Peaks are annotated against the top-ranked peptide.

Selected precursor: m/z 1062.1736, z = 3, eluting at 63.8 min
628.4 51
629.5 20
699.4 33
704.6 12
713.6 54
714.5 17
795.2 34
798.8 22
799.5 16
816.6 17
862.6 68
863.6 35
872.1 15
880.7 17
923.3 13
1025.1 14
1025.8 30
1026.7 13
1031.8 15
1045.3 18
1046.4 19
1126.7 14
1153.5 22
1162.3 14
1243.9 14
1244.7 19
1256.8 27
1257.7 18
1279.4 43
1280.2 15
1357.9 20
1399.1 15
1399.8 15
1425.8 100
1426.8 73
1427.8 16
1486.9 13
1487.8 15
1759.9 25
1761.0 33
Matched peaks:
628.4,y6
699.4,y7 +A
862.6,y8 +Y
1025.8,y9 +Y
1126.7,y10 +T
1425.8,y13 +PDS
713.6,y13²⁺
795.2,y14²⁺ +Y
1759.9,b15
880.7,b15²⁺
1162.3,b20²⁺
1243.9,b21²⁺ +Y
1279.4,b22²⁺ +A
1399.1,b25²⁺ +PAA
1244.7,y22-H2O²⁺
629.5,y6 M+1
863.6,y8 M+1
1026.7,y9 M+1
1426.8,y13 M+1
1761.0,b15 M+1
Peptide call: FTIDTTKEFQQGEAYPDSTYYAPAAITR (confidence 90%)
Calculated monoisotopic mass: 3183.5037 Da
Mass error: -1.5 ppm
Protein: 5'-nucleotidase (SAMN02745229_03951, A0A1M6FPE3)
Protein's organism: Butyrivibrio fibrisolvens
Order not fixed by the main ion series: F1-A14, P16-S18, P23-A25, I26-R28

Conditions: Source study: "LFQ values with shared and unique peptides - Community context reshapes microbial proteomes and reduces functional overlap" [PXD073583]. Cell pellets sonicated, proteins separated by SDS-PAGE with in-gel digestion, or S-Trap plus basic pH reversed-phase fractionation for pairwise pellets; supernatants enriched with StrataClean beads then gel. C18 nanoLC, CID data-dependent MS/MS on LTQ Orbitrap, Velos Pro or Elite. Sample conditions: medium: YCFA medium. The sample was digested using trypsin. MS2 fragmentation method: CID. Fragment m/z values are accurate only to about 0.5.